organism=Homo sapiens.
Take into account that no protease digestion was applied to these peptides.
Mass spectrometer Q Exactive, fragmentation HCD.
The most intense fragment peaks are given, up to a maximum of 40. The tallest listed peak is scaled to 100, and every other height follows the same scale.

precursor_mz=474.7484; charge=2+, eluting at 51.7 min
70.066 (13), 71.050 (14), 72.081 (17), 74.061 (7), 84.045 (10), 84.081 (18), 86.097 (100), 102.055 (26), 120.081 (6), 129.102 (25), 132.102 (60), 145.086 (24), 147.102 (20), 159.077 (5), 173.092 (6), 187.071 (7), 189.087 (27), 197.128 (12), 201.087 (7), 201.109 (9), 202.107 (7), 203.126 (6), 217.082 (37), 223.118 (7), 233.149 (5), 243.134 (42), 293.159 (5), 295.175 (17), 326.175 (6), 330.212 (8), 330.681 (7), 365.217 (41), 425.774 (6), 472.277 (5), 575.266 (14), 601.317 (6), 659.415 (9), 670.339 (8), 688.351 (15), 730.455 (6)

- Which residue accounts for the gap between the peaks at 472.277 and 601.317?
  A residue mass of 129.043, that of glutamate (E), matches the observed gap of 129.040.

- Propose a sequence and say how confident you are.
  TEKIESEI
Est. probability: 95%

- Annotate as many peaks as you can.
  74.061: a1
84.045: E-H2O immonium
84.081: K-NH3 immonium
86.097: L/I immonium
102.055: E immonium
132.102: y1
243.134: y2-H2O
472.277: b4
601.317: b5
670.339: b6-H2O
688.351: b6